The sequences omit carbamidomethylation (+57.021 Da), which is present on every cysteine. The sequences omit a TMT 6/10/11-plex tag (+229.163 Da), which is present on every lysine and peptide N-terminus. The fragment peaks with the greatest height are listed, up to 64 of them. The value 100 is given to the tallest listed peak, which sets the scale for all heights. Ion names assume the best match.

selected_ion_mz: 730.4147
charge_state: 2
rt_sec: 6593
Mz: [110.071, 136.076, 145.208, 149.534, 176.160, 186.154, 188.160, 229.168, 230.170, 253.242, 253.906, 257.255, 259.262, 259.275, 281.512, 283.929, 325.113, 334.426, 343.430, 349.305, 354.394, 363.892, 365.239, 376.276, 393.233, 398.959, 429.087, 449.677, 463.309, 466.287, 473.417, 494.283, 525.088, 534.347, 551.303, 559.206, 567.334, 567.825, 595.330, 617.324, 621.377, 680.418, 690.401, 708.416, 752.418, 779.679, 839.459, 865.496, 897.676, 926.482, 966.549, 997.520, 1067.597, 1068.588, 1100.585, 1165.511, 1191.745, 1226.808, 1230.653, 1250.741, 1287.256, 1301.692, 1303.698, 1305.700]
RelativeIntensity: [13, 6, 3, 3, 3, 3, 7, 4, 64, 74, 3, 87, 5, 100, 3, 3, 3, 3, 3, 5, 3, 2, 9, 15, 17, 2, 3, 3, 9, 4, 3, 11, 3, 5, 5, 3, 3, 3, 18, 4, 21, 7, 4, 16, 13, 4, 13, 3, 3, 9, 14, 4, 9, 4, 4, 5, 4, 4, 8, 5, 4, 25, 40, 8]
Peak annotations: y1 at 376.276, y2 at 463.309, y3 at 534.347, y4 at 621.377, y5 at 752.418, y6 at 865.496, y7 at 966.549, y8 at 1067.597, b1 at 393.233, b2 at 494.283, b3 at 595.330, b4 at 708.416, b5 at 839.459, b6 at 926.482, b7 at 997.520, b4-H2O at 690.401, a1 at 365.239, a2 at 466.287, a3 at 567.334, a4 at 680.418, Imm-Y at 136.076, whole tag at 230.170
Candidates:
1. YTTLMSASK, very strong
Modifications: only the fixed ones | Molecular formula: C59[13C]8H112N12[15N]2O19S | Calculated monoisotopic mass: 1458.8158 Da | Cleavages seen: 8 of 8 | From protein: Nesprin-1 (MGAL_10B088968, A0A8B6F2T3) | Protein's organism: Mytilus galloprovincialis | Neutral mass: 1458.815 Da | Residues whose order the peaks leave open: none

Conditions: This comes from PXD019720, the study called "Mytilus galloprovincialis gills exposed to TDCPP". In terms of species, the sample is from Mytilus galloprovincialis. Digestion was done with trypsin. The peptides were measured on LTQ Orbitrap Elite.